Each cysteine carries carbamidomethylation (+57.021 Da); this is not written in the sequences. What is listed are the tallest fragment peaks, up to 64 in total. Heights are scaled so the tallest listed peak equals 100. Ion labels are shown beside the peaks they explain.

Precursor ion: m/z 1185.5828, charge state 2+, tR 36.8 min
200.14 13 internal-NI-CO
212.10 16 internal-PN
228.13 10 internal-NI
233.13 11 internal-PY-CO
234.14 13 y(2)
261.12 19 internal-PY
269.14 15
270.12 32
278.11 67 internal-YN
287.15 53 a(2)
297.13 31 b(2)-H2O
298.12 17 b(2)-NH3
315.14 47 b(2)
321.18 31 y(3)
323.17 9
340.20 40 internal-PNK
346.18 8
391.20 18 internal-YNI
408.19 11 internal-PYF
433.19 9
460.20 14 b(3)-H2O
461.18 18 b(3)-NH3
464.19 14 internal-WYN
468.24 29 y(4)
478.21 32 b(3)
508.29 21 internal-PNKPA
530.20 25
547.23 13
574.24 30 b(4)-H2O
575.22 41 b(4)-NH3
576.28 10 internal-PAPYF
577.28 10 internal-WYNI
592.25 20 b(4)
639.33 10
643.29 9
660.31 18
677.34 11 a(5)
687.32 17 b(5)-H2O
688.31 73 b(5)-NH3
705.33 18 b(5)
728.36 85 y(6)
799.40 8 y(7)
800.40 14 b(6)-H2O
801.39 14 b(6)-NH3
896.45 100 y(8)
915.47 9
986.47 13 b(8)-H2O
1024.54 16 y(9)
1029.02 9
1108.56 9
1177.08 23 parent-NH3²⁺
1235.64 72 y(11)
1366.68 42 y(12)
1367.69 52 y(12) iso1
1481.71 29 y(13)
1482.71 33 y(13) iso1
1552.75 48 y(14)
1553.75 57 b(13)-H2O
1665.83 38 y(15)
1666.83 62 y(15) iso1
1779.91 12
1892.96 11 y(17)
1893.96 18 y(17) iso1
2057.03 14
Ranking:
1. QWYNILADMPNKPAPYFSSK	very high
Elemental formula: C111H160N26O30S
Calculated monoisotopic mass: 2369.1514 Da
Precursor mass error: -0.2 ppm
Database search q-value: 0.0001
Protein match: Tryptophan synthase beta chain (trpB, A3DER4)
Species: Acetivibrio thermocellus
Neutral mass: 2369.151 Da

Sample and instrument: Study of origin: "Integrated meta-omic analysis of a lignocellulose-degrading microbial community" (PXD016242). Recorded for this sample: organism: SEM1b microbial consortium (Ruminiclostridium thermocellum, Coprothermobacter proteolyticus, Methanothermobacter thermautotrophicus and others); material: cells from culture; medium: spruce cellulose medium; time: 18 h. Cleavage enzyme: trypsin. Measured on Q Exactive (HCD).